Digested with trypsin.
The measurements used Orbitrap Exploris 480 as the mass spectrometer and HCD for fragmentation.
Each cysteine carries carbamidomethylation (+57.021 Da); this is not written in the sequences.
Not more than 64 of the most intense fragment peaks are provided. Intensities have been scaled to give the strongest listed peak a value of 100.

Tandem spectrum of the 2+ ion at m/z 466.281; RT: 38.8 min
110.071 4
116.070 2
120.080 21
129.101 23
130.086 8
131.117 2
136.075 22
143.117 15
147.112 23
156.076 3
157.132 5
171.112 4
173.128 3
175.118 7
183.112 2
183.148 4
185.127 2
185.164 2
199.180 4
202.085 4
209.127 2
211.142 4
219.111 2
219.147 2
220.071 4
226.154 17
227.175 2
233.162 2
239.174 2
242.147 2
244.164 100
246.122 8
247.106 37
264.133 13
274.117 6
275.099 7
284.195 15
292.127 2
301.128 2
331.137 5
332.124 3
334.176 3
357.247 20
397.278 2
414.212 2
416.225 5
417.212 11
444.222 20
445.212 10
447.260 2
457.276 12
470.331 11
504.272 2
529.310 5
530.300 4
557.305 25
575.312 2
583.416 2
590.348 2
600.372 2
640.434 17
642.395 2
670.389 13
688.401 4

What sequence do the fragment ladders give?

For precursor m/z 466.281 and charge 2+: neutral mass 930.547 Da.

Reading the y ions from the C-terminus, with water plus a proton (19.018) as the start:
y1 147.112: +128.094 = K
y2 244.164: +97.052 = P
y3 357.247: +113.083 = L/I
y4 470.331: +113.084 = L/I
y5 583.416: +113.085 = L/I
y6 640.434: +57.018 = G
From the last y ion up to MH+: 291.12 = possibly Q + Y (order not shown)

b ladder from the N-terminus, baseline proton = 1.007:
b2 292.127: +291.120 = possibly Q + Y (order not shown)
b? 575.312: +283.185 = residues not identified by this step
b? 688.401: +113.089 = L/I
Remainder from the last b ion to MH+ minus water: 225.14 = possibly K + P (order not shown)

Together the steps give <gap 291.120>GLLLPK, with each open stretch written as its mass. L is written for L/I.

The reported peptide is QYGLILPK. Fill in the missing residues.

The gap of 291.120 is QY, calculated 291.122.
Whole peptide: calculated 930.554 Da, measured 930.547.

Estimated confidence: 99%
Labelled peaks: 244.164 y2+ | 557.305 b5-H2O+ | 147.112 y1+ | 129.101 y1-H2O+ | 136.075 imm(Y) | 357.247 y3+ | 444.222 b4-H2O+ | 226.154 y2-H2O+ | 640.434 y6+ | 284.195 internal-GLI | 143.117 internal-GL-CO | 670.389 b6-H2O+ | 264.133 a2+ | 457.276 precursor-H2O++ | 470.331 y4+ | 130.086 y1-NH3+ | 275.099 b2-NH3+ | 274.117 b2-H2O+ | 331.137 b3-H2O+ | 211.142 internal-LP | 183.148 internal-LP-CO | 171.112 internal-GL | 688.401 b6+ | 199.180 internal-LI-CO | 334.176 internal-YGL | 332.124 b3-NH3+ | 575.312 b5+ | 227.175 internal-LI | 447.260 internal-YGLI | 583.416 y5+ | 397.278 internal-GLIL | 292.127 b2+